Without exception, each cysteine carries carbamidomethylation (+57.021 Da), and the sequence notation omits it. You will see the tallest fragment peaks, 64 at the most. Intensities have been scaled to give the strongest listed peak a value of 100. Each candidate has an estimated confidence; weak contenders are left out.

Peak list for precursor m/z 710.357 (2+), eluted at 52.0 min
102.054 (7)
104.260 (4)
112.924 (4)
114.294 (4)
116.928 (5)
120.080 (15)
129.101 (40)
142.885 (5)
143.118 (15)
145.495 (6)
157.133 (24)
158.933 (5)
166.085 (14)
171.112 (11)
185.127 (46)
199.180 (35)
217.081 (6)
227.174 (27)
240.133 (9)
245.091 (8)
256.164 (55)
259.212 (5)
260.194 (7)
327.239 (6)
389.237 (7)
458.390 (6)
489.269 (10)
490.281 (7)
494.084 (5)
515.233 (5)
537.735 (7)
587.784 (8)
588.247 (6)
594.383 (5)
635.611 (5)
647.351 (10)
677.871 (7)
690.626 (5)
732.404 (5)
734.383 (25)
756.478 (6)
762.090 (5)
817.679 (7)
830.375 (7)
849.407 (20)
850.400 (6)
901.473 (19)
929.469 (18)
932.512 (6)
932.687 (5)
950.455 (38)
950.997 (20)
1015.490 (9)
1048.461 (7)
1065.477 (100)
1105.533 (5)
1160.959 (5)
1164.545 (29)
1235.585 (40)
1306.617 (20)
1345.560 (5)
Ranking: {"IAAVDTDSPREVF": "very high"}
Mods: none | Formula: C62H98N16O22 | Monoisotopic mass: 1418.7042 Da | Share of listed intensity explained: 56% | Taxon: Homo sapiens | Precursor neutral mass: 1418.699 Da | Order not fixed by the main ion series: P9-V12
Peak labels:
ion	m/z
immonium E	102.054
immonium F	120.080
int(AV-CO)	143.118
a_2	157.133
y_1	166.085
int(AV)	171.112
b_2	185.127
int(DT)	217.081
b_3	256.164
y_5	647.351
y_6	734.383
y_7	849.407
y_8	950.455
y_9-NH3	1048.461
y_9	1065.477
y_10	1164.545
y_11	1235.585
y_12	1306.617

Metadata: Species of origin: Homo sapiens. The fragmentation method was HCD.